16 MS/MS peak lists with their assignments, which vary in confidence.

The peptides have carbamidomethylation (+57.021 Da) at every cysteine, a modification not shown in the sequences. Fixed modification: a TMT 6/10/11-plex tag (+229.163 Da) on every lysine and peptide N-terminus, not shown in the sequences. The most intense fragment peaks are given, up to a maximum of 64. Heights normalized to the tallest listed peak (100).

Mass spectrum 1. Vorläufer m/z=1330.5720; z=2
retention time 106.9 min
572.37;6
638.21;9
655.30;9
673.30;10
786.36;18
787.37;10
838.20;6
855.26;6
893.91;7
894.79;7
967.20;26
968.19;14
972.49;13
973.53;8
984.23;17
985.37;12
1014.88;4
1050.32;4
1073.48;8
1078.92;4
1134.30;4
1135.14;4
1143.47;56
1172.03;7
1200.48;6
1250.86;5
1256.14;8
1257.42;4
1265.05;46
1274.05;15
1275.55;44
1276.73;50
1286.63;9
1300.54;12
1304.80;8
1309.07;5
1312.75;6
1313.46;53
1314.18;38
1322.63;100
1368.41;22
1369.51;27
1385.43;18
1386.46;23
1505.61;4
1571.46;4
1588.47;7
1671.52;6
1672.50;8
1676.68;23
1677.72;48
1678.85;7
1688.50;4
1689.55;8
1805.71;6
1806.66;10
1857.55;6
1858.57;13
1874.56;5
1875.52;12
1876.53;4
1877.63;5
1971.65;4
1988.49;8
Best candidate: DNLTLWTSDTQGDEAEAGEGGEN, carrying a sodium ion in place of a proton (+21.982 Da) at an undetermined site
Est. probability: 40%
Not ruled out: -
Fragment assignments: 572.37 = b3, 638.21 = y7-NH3, 655.30 = b4-H2O or y7, 673.30 = b4, 786.36 = b5, 787.37 = b5 iso1, 838.20 = y9-NH3, 855.26 = y9, 967.20 = y10-NH3, 968.19 = y10-NH3 iso1, 972.49 = b6, 973.53 = b6 iso1, 984.23 = y10, 985.37 = y10 iso1, 1073.48 = b7, 1143.47 = b8-NH3, 1257.42 = b9-H2O, 1275.55 = b9, 1368.41 = y14-NH3, 1385.43 = y14, 1671.52 = y17-NH3, 1672.50 = y17-NH3 iso1, 1676.68 = b13, 1688.50 = y17, 1805.71 = b14, 1857.55 = y18-NH3, 1874.56 = y18

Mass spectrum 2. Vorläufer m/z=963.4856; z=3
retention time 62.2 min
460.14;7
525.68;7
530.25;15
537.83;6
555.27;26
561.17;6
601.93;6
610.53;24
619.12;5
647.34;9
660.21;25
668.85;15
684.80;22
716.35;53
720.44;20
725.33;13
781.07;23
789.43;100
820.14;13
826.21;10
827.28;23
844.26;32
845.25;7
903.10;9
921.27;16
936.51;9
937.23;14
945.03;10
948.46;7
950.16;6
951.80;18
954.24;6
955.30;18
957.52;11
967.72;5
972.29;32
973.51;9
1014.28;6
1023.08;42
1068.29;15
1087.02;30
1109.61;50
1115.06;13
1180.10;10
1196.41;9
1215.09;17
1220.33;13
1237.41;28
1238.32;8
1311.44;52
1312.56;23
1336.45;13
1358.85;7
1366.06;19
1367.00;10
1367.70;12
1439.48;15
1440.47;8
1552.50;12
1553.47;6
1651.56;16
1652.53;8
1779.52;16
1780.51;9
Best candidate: TETVCTFQDGALVQHQQWD[Dehydrated]GK
Est. probability: 90%
Not ruled out: -
Fragment assignments: 460.14 = b2, 530.25 = y3, 555.27 = y7^2, 561.17 = b3, 619.12 = y8^2, 660.21 = b4, 668.85 = y9^2, 684.80 = b10^2, 716.35 = y4, 720.44 = b11^2, 725.33 = y10^2, 789.43 = y12^2, 820.14 = b5, 826.21 = b13^2 or y5-H2O, 827.28 = y5-NH3, 844.26 = y5, 845.25 = y5 iso1, 921.27 = b6, 954.24 = y6-H2O, 955.30 = y6-NH3, 957.52 = p-H2O^3, 972.29 = y6, 1023.08 = b16^2, 1068.29 = b7, 1087.02 = b17^2, 1109.61 = y7, 1115.06 = y17^2, 1180.10 = b18^2, 1196.41 = b8, 1215.09 = y19^2, 1237.41 = y8, 1238.32 = y8 iso1, 1311.44 = b9, 1312.56 = b9 iso1, 1336.45 = y9, 1439.48 = b11, 1440.47 = b11 iso1, 1552.50 = b12, 1553.47 = b12 iso1, 1651.56 = b13, 1652.53 = b13 iso1, 1779.52 = b14, 1780.51 = b14 iso1

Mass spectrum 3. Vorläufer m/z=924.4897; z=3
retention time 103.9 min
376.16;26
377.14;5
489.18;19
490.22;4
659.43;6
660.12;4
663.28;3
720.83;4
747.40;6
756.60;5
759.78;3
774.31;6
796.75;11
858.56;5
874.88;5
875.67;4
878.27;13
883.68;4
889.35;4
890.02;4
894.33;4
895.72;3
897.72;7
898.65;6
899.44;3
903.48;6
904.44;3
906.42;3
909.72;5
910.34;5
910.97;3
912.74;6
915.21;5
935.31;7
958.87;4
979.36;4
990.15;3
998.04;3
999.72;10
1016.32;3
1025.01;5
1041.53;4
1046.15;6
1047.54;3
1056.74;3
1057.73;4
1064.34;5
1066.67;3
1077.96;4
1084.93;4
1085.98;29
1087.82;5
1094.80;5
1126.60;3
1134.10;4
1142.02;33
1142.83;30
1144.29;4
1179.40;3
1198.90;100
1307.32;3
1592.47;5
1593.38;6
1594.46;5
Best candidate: IINDD[Dehydrated]QSFYADVYLEDGLIK
Est. probability: 40%
Not ruled out: IIND[Dehydrated]DQSFYADVYLEDGLIK 40%; IINDDQS[Dehydrated]FYADVYLEDGLIK 10%
Positional isomers that this scan does not fully resolve.
Fragment assignments, taking the likeliest candidate: 376.16 = y1, 377.14 = y1 iso1, 489.18 = y2, 490.22 = y2 iso1, 659.43 = y4, 747.40 = b11^2, 774.31 = y5, 796.75 = b12^2, 878.27 = b13^2, 903.48 = y6, 904.44 = y6 iso1, 910.34 = b6, 979.36 = b7-H2O, 999.72 = b15^2, 1085.98 = b17^2, 1142.02 = b18^2, 1198.90 = b19^2

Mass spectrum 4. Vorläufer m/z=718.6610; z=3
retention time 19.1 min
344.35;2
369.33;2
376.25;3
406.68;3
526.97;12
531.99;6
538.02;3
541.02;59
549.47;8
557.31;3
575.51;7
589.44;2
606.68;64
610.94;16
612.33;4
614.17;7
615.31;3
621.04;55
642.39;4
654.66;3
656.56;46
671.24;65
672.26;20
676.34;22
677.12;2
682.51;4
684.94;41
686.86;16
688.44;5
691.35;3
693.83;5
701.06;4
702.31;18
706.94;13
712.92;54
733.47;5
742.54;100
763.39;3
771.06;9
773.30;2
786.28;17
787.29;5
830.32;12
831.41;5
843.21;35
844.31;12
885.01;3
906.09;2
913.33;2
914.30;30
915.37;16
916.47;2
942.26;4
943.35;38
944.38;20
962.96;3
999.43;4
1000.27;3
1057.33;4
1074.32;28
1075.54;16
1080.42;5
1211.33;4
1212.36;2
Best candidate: NGGGGGGSGLHCAGN[Deamidated]GGGGGGGPR
Est. probability: 98%
Not ruled out: -
Fragment assignments: 541.02 = b11^2, 557.31 = y7, 606.68 = y14^2, 614.17 = y8, 615.31 = y8 iso1, 621.04 = b12^2, 656.56 = b13^2, 671.24 = y9, 672.26 = y9 iso1, 684.94 = b14^2, 691.35 = y16^2, 712.92 = p-H2O^3, 742.54 = b15^2, 763.39 = y18^2, 771.06 = b16^2, 773.30 = b8, 786.28 = y10, 787.29 = y10 iso1, 830.32 = b9, 831.41 = b9 iso1, 843.21 = y11, 844.31 = y11 iso1, 885.01 = b20^2, 913.33 = b21^2, 914.30 = y12, 915.37 = y12 iso1, 943.35 = b10, 944.38 = b10 iso1, 1057.33 = y13-NH3, 1074.32 = y13, 1080.42 = b11, 1211.33 = y14, 1212.36 = y14 iso1

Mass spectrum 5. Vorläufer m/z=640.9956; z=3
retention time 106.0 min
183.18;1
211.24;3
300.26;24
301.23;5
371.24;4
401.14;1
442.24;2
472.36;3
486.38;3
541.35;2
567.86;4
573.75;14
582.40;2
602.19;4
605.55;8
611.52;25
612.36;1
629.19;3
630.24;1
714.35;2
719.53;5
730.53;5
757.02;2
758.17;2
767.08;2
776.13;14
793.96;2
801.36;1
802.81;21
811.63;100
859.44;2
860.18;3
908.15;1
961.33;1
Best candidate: IVSNASCTTNCLAPLA
Est. probability: 90%
Not ruled out: -
Fragment assignments: 300.26 = y3, 371.24 = y4, 442.24 = b2, 573.75 = b9-H2O^2 or b9-NH3^2, 714.35 = b5, 719.53 = b11^2, 767.08 = b12-H2O^2, 776.13 = b12^2, 802.81 = b13-H2O^2 or b13-NH3^2, 811.63 = b13^2, 859.44 = y8, 860.18 = b14^2

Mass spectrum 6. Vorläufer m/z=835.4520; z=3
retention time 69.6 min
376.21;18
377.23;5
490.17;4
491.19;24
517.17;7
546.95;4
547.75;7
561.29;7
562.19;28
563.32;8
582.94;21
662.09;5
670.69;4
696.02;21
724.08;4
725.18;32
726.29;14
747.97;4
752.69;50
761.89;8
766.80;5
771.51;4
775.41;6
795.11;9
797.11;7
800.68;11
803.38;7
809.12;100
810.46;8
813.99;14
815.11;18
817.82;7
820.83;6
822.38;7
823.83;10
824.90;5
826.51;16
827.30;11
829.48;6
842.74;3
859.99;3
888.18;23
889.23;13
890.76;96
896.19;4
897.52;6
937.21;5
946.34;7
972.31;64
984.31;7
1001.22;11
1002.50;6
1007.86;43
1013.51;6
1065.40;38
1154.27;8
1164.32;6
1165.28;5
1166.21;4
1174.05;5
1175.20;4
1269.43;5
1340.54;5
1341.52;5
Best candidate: RHPYFYAPELLYYAN[Deamidated]K
Est. probability: 90%
Not ruled out: -
Fragment assignments: 376.21 = y1, 377.23 = y1 iso1, 491.19 = y2, 562.19 = y3, 563.32 = y3 iso1, 582.94 = b7^2, 670.69 = y9^2, 696.02 = b9^2, 725.18 = y4, 726.29 = y4 iso1, 752.69 = b10^2, 809.12 = b11^2, 888.18 = y5, 889.23 = y5 iso1, 890.76 = b12^2, 972.31 = b13^2, 1001.22 = y6, 1007.86 = b14^2, 1065.40 = b15^2, 1164.32 = b7, 1165.28 = b7 iso1, 1340.54 = y9, 1341.52 = y9 iso1

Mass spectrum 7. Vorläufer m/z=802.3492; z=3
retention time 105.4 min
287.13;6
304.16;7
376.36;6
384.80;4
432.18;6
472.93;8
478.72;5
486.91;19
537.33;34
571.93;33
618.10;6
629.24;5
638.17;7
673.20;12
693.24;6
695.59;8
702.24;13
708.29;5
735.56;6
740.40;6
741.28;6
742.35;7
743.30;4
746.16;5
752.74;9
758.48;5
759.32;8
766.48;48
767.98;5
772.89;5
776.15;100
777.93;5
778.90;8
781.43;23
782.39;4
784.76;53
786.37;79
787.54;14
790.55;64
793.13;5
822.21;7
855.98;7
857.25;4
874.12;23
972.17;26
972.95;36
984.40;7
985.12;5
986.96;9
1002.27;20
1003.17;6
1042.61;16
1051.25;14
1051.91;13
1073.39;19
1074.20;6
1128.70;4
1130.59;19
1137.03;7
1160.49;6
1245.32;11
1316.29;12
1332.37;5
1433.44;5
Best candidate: DNLTLWTSDQQDD[Dehydrated]DGGEGNN
Est. probability: 40%
Not ruled out: DNLTLWTSDQQDDD[Dehydrated]GGEGNN 40%; DNLTLWTSDQQD[Dehydrated]DDGGEGNN 5%
Positional isomers that this scan does not fully resolve.
Fragment assignments, taking the likeliest candidate: 304.16 = y3, 486.91 = b6^2, 537.33 = b7^2, 571.93 = b3 or b8-H2O^2, 673.20 = b4, 693.24 = b10-H2O^2, 702.24 = b10^2, 759.32 = y8, 766.48 = b11^2, 786.37 = b5, 787.54 = b5 iso1, 874.12 = y9, 972.17 = b6, 986.96 = b16^2, 1002.27 = y10, 1003.17 = y10 iso1, 1042.61 = b17-H2O^2, 1051.25 = b17^2, 1073.39 = b7, 1074.20 = b7 iso1, 1137.03 = b19^2, 1160.49 = b8, 1245.32 = y12, 1332.37 = y13, 1433.44 = y14

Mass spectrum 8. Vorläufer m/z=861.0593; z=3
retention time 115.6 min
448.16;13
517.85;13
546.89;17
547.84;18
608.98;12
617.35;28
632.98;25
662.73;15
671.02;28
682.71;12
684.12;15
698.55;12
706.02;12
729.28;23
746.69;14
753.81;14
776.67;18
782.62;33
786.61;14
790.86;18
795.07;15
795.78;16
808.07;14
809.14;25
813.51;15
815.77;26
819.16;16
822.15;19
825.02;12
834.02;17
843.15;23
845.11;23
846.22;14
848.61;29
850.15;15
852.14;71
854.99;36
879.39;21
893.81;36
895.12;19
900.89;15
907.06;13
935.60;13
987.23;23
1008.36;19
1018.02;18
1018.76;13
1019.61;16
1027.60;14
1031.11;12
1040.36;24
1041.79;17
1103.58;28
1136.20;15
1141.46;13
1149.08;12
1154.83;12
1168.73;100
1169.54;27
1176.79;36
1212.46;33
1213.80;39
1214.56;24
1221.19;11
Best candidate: not identified

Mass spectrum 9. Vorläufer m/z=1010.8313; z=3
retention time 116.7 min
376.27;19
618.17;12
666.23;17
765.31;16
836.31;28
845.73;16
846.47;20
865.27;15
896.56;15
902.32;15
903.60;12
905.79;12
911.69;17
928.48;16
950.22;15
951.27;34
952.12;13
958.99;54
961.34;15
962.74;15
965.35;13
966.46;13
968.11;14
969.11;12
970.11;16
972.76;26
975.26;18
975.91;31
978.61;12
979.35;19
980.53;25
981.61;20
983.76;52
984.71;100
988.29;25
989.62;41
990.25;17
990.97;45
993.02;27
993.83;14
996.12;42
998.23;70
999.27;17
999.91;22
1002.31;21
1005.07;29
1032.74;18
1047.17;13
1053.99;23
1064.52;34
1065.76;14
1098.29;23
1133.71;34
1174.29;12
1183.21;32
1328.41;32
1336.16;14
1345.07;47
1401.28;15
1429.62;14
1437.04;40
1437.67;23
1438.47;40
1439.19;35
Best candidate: LCYVALDFEQEMATAASSSSLEK with a sodium ion in place of a proton (+21.982 Da); the site is not settled
Est. probability: 30%
Not ruled out: -
Fragment assignments: 376.27 = y1, 666.23 = b3, 765.31 = b4, 836.31 = b5, 845.73 = y14^2, 865.27 = b12^2, 951.27 = b14^2, 983.76 = y16^2, 988.29 = y7, 1005.07 = p-H2O^3, 1064.52 = b7, 1098.29 = y18^2, 1133.71 = y19^2, 1183.21 = y20^2, 1328.41 = b22^2, 1345.07 = y22^2

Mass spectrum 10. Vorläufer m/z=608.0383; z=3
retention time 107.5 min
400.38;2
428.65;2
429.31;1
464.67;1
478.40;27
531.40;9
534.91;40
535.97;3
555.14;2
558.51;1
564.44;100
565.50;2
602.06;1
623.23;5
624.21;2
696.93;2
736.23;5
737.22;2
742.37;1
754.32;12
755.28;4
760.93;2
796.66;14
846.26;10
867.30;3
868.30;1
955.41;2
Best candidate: VTIAQGGVLPNIQAVL
Est. probability: 60%
Not ruled out: -
Fragment assignments: 428.65 = b7^2, 478.40 = b8^2, 534.91 = b9^2, 736.23 = y7-H2O, 737.22 = y7-H2O iso1, 754.32 = y7, 755.28 = y7 iso1, 796.66 = b14^2, 846.26 = b15^2, 867.30 = y8, 868.30 = y8 iso1, 955.41 = b8

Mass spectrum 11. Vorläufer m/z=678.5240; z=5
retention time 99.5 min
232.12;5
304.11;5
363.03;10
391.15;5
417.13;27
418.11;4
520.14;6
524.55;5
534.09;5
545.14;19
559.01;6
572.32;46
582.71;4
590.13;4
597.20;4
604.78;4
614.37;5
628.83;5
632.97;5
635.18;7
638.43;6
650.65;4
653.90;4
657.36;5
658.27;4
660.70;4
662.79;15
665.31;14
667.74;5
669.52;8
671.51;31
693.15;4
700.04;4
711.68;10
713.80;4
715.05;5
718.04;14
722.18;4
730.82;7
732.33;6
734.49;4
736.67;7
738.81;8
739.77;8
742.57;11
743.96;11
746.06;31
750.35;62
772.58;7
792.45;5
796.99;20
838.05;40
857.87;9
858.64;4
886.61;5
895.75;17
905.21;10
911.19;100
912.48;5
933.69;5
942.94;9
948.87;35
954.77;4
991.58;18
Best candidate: no reliable match

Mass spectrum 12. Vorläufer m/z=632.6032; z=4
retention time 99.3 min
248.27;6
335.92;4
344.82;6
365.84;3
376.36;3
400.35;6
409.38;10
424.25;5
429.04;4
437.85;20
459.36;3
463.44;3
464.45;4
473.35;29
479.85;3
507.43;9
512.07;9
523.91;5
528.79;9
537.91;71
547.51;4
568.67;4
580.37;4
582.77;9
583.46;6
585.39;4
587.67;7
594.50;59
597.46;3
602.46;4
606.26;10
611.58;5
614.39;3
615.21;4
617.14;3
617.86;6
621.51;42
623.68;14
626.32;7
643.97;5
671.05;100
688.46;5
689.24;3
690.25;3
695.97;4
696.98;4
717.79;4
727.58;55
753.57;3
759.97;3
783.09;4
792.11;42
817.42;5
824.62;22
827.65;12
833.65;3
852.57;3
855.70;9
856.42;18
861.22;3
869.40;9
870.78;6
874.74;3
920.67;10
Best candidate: GHYTEGAELVD[Dehydrated]SVLDVVRK
Est. probability: 30%
Not ruled out: GHYTEGAELVDS[Dehydrated]VLDVVRK 30%; GHYTEGAELVDSVLD[Dehydrated]VVRK 25%
Positional isomers that this scan does not fully resolve.
Fragment assignments, taking the likeliest candidate: 376.36 = y1, 409.38 = b5^2, 424.25 = b2, 437.85 = b6^2, 473.35 = b7^2, 537.91 = b8^2, 594.50 = b9^2, 621.51 = y9^2, 643.97 = b10^2, 671.05 = y10^2, 688.46 = b4, 727.58 = y11^2, 792.11 = y12^2, 817.42 = b5, 827.65 = y13^2, 856.42 = b6-H2O or y14^2, 920.67 = y15^2

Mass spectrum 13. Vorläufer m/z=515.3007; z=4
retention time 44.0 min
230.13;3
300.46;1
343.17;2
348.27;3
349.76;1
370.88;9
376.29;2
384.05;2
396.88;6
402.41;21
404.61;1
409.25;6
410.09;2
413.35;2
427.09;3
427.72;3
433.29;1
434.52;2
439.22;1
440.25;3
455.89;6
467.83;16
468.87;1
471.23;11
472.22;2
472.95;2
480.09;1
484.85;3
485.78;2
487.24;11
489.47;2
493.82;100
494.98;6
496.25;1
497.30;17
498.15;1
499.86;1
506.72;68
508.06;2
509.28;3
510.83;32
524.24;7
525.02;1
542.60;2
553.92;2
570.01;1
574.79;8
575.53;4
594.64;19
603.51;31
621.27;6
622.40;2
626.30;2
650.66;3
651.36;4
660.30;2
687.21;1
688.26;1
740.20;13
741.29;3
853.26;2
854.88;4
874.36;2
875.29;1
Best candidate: Q[Ammonia-loss]ATINIGTIGHVAHGK
Est. probability: 60%
Not ruled out: QATIN[Ammonia-loss]IGTIGHVAHGK 10%
Positional isomers that this scan does not fully resolve.
Fragment assignments, taking the likeliest candidate: 370.88 = y5^2 or b5^2, 467.83 = y7^2, 497.30 = b8-H2O^2, 506.72 = b8^2, 510.83 = p-H2O^4, 524.24 = y8^2, 574.79 = y9^2, 594.64 = y10-H2O^2, 603.51 = y10^2, 626.30 = b4, 740.20 = b5 or y5

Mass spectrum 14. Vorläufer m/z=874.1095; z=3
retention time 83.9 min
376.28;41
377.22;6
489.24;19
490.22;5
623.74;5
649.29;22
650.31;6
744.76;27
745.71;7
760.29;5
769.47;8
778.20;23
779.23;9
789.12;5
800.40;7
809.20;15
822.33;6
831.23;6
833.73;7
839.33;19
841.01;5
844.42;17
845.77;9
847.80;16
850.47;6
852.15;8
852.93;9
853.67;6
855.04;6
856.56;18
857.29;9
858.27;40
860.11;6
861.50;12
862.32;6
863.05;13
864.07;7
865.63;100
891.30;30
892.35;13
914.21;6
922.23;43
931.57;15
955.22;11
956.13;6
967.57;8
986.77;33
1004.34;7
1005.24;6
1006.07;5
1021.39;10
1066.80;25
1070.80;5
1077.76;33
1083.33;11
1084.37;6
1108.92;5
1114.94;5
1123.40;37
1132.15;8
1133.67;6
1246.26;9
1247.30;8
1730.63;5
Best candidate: N[Deamidated]YCSTVQYGNAQIIECLK
Est. probability: 85%
Not ruled out: -
Fragment assignments: 376.28 = y1, 377.22 = y1 iso1, 489.24 = y2, 649.29 = y3, 650.31 = y3 iso1, 744.76 = b11^2, 769.47 = y11^2, 778.20 = y4, 779.23 = y4 iso1, 809.20 = b12^2, 839.33 = b5-NH3, 856.56 = b13-H2O^2, 865.63 = b13^2, 891.30 = y5, 892.35 = y5 iso1, 922.23 = b14^2, 955.22 = b6, 956.13 = b6 iso1, 986.77 = b15^2, 1004.34 = y6, 1005.24 = y6 iso1, 1066.80 = b16^2, 1083.33 = b7, 1084.37 = b7 iso1, 1123.40 = b17^2, 1246.26 = b8, 1247.30 = b8 iso1

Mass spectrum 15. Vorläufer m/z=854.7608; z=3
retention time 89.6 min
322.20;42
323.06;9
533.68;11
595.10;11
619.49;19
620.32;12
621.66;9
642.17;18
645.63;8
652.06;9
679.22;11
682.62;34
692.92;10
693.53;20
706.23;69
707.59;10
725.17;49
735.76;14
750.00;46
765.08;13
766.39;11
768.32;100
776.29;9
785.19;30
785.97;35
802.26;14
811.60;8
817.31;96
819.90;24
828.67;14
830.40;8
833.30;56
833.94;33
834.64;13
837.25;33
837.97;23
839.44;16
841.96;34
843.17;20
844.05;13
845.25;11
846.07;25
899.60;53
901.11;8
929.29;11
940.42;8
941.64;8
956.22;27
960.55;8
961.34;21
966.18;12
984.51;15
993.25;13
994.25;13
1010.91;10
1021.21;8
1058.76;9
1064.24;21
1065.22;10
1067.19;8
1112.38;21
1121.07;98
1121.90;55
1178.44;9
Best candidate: SIPDGTEHGDFLALDLGGTN[Deamidated]FR
Est. probability: 99%
Not ruled out: -
Fragment assignments: 322.20 = y2, 533.68 = b8^2, 595.10 = y5, 642.17 = b4, 693.53 = b11^2, 750.00 = b12^2, 817.31 = y15^2, 841.96 = b14^2, 899.60 = b15^2, 929.29 = b7, 956.22 = b16^2, 961.34 = y18^2, 984.51 = b17^2, 1067.19 = y20^2, 1121.07 = b20^2

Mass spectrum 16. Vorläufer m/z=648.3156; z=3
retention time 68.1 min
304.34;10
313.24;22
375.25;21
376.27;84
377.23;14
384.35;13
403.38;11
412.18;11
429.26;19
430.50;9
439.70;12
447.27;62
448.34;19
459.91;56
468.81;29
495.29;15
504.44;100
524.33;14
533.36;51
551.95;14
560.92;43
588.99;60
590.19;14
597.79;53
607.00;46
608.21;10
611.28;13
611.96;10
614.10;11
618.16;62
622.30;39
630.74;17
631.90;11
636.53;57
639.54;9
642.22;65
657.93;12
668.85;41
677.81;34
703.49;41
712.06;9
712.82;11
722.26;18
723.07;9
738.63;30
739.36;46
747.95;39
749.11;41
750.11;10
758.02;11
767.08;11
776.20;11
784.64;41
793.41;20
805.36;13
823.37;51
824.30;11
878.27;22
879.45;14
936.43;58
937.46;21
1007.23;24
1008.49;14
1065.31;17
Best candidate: EYEATLEE[Dehydrated]CCAK
Est. probability: 85%
Not ruled out: EYEATLE[Dehydrated]ECCAK 5%
Positional isomers that this scan does not fully resolve.
Fragment assignments, taking the likeliest candidate: 304.34 = y3^2, 376.27 = y1, 377.23 = y1 iso1, 384.35 = y4^2, 429.26 = y2-H2O, 439.70 = y5^2, 447.27 = y2, 448.34 = y2 iso1, 459.91 = b6-H2O^2, 468.81 = b6^2, 504.44 = y6^2, 524.33 = b7-H2O^2, 533.36 = b7^2, 560.92 = y7^2, 588.99 = b8^2, 611.28 = y8^2, 642.22 = p-H2O^3, 668.85 = b9^2, 722.26 = b4, 723.07 = b4 iso1, 749.11 = b10^2, 784.64 = b11^2, 805.36 = b5-H2O, 823.37 = b5, 824.30 = b5 iso1, 878.27 = y5, 879.45 = y5 iso1, 936.43 = b6, 937.46 = b6 iso1

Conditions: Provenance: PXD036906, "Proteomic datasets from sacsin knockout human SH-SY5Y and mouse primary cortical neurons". Source species: Mus musculus. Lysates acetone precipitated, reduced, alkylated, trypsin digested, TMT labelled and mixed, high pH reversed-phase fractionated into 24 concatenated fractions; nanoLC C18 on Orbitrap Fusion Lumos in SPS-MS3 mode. Proteolysis was carried out with trypsin. Ion dissociation was performed by CID. The fragment scans are low resolution (about ±0.5 m/z).